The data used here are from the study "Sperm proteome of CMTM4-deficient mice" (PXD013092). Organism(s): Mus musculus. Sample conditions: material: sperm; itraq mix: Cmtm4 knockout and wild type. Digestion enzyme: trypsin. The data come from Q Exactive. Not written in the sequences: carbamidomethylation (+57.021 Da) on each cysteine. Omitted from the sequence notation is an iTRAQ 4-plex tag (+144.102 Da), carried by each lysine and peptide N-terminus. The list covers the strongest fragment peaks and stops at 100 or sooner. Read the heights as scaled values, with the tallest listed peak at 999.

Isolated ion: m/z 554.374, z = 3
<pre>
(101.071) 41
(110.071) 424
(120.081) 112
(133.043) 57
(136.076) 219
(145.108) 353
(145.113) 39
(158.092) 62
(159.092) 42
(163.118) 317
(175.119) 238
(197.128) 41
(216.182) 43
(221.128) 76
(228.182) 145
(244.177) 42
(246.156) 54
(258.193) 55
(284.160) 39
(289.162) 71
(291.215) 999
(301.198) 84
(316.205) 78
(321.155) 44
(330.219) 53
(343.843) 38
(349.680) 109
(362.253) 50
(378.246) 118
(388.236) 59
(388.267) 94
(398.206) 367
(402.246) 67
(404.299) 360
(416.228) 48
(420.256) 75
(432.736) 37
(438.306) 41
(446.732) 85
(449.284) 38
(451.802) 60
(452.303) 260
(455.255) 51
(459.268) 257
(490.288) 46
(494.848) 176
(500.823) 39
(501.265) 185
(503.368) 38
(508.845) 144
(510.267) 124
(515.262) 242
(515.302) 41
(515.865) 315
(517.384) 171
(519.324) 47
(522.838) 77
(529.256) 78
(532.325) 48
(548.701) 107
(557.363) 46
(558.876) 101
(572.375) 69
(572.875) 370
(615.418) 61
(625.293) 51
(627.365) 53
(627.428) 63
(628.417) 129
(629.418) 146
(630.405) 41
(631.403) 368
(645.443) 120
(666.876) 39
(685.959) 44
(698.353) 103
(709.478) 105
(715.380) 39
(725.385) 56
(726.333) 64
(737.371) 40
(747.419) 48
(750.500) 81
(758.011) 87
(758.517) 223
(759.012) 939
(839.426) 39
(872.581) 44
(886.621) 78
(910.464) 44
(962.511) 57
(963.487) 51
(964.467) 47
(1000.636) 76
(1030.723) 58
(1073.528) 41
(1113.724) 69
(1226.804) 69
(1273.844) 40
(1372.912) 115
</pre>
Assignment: VKDKIQLIK
Estimated probability: 0.99
Alternative assignments: none in contention
Mods: only the fixed ones | Elemental formula: C66[13C]12H141N17[15N]4O17 | Share of listed intensity explained: 36% | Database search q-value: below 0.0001 | Protein's organism: Mus musculus | Neutral mass: 1660.100 Da | Stretches of unproven order: K2-D3
Matched peaks: imm(Q) = 101.071 | whole tag = 145.108 | a1 = 216.182 | b1 = 244.177 | y1 = 291.215 | b3++ = 316.205 | y2 = 404.299 | b4++ = 452.303 | b5++ = 508.845 | y6++ = 515.865 | y3 = 517.384 | parent-NH3+++ = 548.701 | b6++ = 572.875 | y4-H2O = 627.428 | y4-NH3 = 628.417 | b7++ = 629.418 | b3 = 631.403 | y4 = 645.443 | b8++ = 685.959 | y8++ = 709.478 | y6 = 1030.723